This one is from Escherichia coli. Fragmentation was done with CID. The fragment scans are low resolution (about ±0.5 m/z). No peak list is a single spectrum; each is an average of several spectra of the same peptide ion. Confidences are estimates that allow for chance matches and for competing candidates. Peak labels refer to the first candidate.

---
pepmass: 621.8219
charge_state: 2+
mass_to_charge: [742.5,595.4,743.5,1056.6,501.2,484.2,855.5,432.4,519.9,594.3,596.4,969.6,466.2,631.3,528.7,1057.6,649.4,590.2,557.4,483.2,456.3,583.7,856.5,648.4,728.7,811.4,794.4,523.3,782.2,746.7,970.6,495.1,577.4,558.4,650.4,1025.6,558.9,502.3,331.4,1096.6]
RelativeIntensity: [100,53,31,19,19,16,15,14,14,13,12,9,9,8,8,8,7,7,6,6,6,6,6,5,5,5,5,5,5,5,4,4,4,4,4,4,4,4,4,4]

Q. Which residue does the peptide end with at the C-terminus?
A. Lysine [K].

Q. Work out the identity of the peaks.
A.
y3	331.4
y4	432.4
b5-H2O	483.2
b5-NH3	484.2
b5	501.2
b5 iso1	502.3
y9-H2O²⁺	519.9
y5-H2O	577.4
y5	595.4
y5 iso1	596.4
b6-NH3	631.3
b6	648.4
y6	742.5
y6 iso1	743.5
b7-NH3	794.4
b7	811.4
y7	855.5
y7 iso1	856.5
y8	969.6
y8 iso1	970.6
b9	1025.6
y9	1056.6
y9 iso1	1057.6
b10	1096.6

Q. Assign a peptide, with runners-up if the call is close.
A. GESNLFYTLAK, probability 99%